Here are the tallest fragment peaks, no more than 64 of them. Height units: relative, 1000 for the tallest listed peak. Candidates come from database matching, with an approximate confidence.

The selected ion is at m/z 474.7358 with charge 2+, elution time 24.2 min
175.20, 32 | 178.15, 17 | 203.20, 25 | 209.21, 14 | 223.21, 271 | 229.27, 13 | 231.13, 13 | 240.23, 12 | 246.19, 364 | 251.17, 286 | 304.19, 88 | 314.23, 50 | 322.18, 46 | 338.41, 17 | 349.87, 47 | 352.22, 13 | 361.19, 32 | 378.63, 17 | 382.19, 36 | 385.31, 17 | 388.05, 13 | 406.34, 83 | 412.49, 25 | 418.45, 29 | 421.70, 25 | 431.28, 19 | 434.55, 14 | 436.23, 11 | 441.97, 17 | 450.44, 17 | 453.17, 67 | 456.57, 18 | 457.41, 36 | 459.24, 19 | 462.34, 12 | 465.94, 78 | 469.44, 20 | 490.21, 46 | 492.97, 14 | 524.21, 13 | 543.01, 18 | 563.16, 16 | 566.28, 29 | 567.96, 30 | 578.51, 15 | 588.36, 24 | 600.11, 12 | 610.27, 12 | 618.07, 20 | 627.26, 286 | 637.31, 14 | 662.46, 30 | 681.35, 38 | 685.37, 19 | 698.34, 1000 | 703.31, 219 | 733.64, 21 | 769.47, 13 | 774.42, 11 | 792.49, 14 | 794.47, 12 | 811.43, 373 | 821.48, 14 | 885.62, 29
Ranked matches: {"HLAHEDAR": 0.99}
Mods: none | Monoisotopic mass: 947.4573 Da | Precursor mass error: -0.3 ppm | Cleavages seen: 7 of 7 | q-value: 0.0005 | Species: Pogona vitticeps | Neutral mass: 947.457 Da
Fragment annotation:
698.34,y6
811.43,y7
246.19,y2
251.17,b2
627.26,y5
223.21,a2
703.31,b6
304.19,b3-H2O
406.34,y7^2+
465.94,p-H2O^2+
314.23,y5^2+
349.87,y6^2+
490.21,y4
322.18,b3
681.35,y6-NH3
361.19,y3
175.20,y1
588.36,b5

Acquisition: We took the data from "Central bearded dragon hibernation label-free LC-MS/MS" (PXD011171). In terms of species, the sample is from Pogona vitticeps. Proteins were subjected to digestion with trypsin. Instrument: Orbitrap Fusion Lumos. Fragment tolerance: 0.5 m/z.